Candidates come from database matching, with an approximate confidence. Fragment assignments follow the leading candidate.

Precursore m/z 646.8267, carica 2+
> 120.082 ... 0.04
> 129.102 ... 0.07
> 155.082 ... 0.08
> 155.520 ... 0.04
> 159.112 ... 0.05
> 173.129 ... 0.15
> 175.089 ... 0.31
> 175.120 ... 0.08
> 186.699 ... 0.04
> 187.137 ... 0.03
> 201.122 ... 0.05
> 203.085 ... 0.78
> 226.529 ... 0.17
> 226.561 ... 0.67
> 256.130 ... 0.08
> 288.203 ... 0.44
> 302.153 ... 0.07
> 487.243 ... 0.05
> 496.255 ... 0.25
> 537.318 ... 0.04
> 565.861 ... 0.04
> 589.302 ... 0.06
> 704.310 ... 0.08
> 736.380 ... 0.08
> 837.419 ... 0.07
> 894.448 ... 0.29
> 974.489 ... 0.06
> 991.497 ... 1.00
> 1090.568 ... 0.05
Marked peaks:
y1 +R 175.12
y2 +L 288.20
y4 +WD 589.30
y5 +F 736.38
y6 +T 837.42
y7 +G 894.45
y8 +P 991.50
y8++ 496.26
y9 +V 1090.57
b2 +MA 203.09
b3 +V 302.15
y8-H2O++ 487.24
a2 175.09
internal-PG 155.08
internal-PGT 256.13
imm. F 120.08
Proposed peptide: MAVPGTFWDLR, 0.99
Mods: none | Chemical formula: C60H89N15O15S | Theoretical neutral mass: 1291.6383 Da | Precursor error: +0.4 ppm | Explained intensity: 71% | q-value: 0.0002 | Observed mass: 1291.639 Da

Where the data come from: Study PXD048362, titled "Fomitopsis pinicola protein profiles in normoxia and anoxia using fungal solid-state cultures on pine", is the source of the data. Origin (species): Fomitopsis pinicola. The proteins had been digested by trypsin. Instrument of acquisition: Orbitrap Exploris 480.